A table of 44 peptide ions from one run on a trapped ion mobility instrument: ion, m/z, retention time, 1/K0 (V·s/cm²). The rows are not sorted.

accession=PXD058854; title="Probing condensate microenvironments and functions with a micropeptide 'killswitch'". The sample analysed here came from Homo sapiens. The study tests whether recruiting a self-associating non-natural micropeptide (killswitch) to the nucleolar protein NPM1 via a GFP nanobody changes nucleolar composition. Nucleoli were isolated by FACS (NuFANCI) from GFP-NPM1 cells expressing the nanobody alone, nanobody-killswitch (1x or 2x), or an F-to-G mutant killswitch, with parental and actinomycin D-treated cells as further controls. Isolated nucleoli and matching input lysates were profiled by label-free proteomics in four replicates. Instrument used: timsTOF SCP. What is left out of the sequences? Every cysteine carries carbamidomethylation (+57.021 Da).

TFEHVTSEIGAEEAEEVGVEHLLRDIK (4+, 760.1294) RT 48.1 min; 1/K0 = 0.964
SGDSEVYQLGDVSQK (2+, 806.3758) RT 27.6 min; 1/K0 = 1.044
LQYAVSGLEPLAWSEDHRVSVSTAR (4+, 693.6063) RT 43.2 min; 1/K0 = 0.951
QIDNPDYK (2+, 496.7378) RT 13.5 min; 1/K0 = 0.844
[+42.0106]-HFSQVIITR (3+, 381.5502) RT 32.6 min; 1/K0 = 0.713
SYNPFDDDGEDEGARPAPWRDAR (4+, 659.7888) RT 32.9 min; 1/K0 = 0.932
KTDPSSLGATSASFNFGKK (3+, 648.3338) RT 28.5 min; 1/K0 = 0.975
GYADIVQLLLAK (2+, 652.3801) RT 60.2 min; 1/K0 = 0.978
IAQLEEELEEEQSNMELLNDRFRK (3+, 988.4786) RT 47.2 min; 1/K0 = 1.087
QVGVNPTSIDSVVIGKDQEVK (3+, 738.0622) RT 37.9 min; 1/K0 = 1.017
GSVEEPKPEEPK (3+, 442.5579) RT 13.6 min; 1/K0 = 0.795
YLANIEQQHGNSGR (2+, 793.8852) RT 17.0 min; 1/K0 = 1.056
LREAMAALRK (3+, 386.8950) RT 15.9 min; 1/K0 = 0.726
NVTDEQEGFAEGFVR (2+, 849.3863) RT 36.5 min; 1/K0 = 1.061
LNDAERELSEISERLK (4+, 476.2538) RT 40.2 min; 1/K0 = 0.779
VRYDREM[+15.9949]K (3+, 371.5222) RT 10.6 min; 1/K0 = 0.689
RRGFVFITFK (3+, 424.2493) RT 36.9 min; 1/K0 = 0.756
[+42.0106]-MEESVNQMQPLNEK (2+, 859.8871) RT 36.2 min; 1/K0 = 1.121
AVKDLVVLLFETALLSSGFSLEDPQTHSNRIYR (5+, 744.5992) RT 64.0 min; 1/K0 = 0.967
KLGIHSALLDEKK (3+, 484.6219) RT 21.0 min; 1/K0 = 0.818
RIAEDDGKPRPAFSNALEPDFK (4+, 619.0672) RT 31.1 min; 1/K0 = 0.925
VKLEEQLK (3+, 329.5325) RT 17.8 min; 1/K0 = 0.695
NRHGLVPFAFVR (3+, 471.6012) RT 37.3 min; 1/K0 = 0.786
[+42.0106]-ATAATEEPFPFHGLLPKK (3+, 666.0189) RT 45.5 min; 1/K0 = 0.880
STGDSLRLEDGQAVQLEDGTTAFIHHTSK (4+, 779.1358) RT 39.1 min; 1/K0 = 1.009
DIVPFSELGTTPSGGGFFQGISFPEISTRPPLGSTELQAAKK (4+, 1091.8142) RT 60.7 min; 1/K0 = 1.247
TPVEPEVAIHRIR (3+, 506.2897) RT 25.1 min; 1/K0 = 0.844
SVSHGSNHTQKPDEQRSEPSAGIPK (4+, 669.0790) RT 12.1 min; 1/K0 = 0.943
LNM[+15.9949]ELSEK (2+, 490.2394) RT 23.7 min; 1/K0 = 0.841
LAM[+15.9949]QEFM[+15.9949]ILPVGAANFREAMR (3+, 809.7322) RT 48.6 min; 1/K0 = 1.085
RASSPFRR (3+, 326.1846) RT 11.2 min; 1/K0 = 0.683
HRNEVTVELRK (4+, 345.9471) RT 13.4 min; 1/K0 = 0.662
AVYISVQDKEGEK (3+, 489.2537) RT 19.6 min; 1/K0 = 0.773
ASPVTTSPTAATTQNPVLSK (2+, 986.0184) RT 28.7 min; 1/K0 = 1.173
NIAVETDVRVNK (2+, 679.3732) RT 22.2 min; 1/K0 = 0.987
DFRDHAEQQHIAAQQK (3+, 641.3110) RT 13.5 min; 1/K0 = 0.900
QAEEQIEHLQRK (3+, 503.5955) RT 14.3 min; 1/K0 = 0.770
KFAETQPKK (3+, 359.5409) RT 10.8 min; 1/K0 = 0.689
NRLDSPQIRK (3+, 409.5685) RT 13.0 min; 1/K0 = 0.700
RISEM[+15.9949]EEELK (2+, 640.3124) RT 14.2 min; 1/K0 = 0.969
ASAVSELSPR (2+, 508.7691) RT 20.3 min; 1/K0 = 0.872
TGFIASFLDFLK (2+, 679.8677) RT 63.5 min; 1/K0 = 1.006
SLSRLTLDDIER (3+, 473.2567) RT 33.7 min; 1/K0 = 0.750
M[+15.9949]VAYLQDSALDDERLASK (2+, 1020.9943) RT 33.0 min; 1/K0 = 1.240